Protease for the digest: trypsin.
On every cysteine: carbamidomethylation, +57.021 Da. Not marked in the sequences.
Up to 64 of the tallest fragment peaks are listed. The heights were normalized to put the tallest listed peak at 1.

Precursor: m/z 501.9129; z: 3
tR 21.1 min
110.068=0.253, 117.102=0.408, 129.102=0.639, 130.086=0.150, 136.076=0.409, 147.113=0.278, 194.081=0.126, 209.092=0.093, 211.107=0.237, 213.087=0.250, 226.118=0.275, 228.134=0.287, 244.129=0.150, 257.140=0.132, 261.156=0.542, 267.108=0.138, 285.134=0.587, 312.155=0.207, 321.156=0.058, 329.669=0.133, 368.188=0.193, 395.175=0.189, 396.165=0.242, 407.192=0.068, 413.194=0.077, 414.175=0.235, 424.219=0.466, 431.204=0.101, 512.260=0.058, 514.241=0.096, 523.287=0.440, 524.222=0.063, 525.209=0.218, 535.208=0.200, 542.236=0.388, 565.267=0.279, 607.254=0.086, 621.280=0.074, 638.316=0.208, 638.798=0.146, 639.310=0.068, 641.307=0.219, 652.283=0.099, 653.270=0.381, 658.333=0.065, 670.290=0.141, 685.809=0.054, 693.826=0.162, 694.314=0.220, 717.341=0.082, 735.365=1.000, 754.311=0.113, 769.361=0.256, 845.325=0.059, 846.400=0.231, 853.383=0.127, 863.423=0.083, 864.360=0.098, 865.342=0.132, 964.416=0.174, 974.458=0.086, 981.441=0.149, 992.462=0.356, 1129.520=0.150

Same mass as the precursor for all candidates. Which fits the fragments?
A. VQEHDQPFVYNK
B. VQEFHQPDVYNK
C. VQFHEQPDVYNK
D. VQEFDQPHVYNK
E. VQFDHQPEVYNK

C (VQFHEQPDVYNK).

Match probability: 0.99
Annotation: 147.11 -> y1; 261.16 -> y2; 424.22 -> y3; 523.29 -> y4; 638.32 -> y5; 735.37 -> y6; 368.19 -> y6++; 863.42 -> y7; 992.46 -> y8; 1129.52 -> y9; 565.27 -> y9++; 638.80 -> y10++; 228.13 -> b2; 512.26 -> b4; 641.31 -> b5; 321.16 -> b5++; 769.36 -> b6; 981.44 -> b8; 129.10 -> y1-H2O; 130.09 -> y1-NH3; 244.13 -> y2-NH3; 407.19 -> y3-NH3; 846.40 -> y7-NH3; 974.46 -> y8-H2O; 693.83 -> y11-H2O++; 694.31 -> y11-NH3++; 211.11 -> b2-NH3; 964.42 -> b8-NH3; 213.09 -> int(PD); 226.12 -> int(QP); 257.14 -> int(FH-CO); 267.11 -> int(HE); 285.13 -> int(FH); 312.16 -> int(PDV); 396.17 -> int(FHE-H2O); 413.19 -> int(QFH); 414.18 -> int(FHE); 542.24 -> int(QFHE); 136.08 -> immonium Y